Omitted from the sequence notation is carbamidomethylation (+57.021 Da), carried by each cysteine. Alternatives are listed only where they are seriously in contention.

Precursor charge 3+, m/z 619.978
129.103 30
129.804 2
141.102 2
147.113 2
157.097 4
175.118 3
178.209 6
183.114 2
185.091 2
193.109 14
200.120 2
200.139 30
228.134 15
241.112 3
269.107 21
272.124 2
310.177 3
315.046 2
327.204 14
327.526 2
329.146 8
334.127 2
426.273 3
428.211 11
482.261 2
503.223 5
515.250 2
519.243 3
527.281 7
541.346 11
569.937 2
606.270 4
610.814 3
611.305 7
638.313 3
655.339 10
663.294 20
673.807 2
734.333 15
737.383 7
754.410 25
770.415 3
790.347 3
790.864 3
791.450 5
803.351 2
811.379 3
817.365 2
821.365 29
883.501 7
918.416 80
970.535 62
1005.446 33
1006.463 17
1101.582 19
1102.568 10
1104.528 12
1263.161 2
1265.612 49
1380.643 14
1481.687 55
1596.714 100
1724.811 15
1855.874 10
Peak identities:
147.113: y1
519.243: y4
606.270: y5
663.294: y6
734.333: y7
821.365: y8
918.416: y9
1005.446: y10
503.223: y10(2+)
1104.528: y11
228.134: b2
327.204: b3
426.273: b4
655.339: b6
754.410: b7
129.103: y1-18
803.351: y8-18
310.177: b3-17
638.313: b6-17
737.383: b7-17
200.139: a2
272.124: internal-SPS
329.146: internal-VDN
428.211: internal-VVDN
Sequences that fit:
1) NIVVDNVVSPSAGSNEEK (0.99)
Mods: none
Formula: C77H128N22O31
Calculated mass: 1856.9116 Da
Intensity explained: 43%

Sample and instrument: The study's record names Spodoptera frugiperda and Trichoplusia ni. Conditions of this sample: strain: High Five; material: cells; extract: tryptic peptides, high pH reversed-phase prefractionated; method: MaxQuant Andromeda peak list, HCD FTMS. Digestion: trypsin. Fragment m/z values are singly charged equivalents where a charge could be assigned, and as recorded otherwise.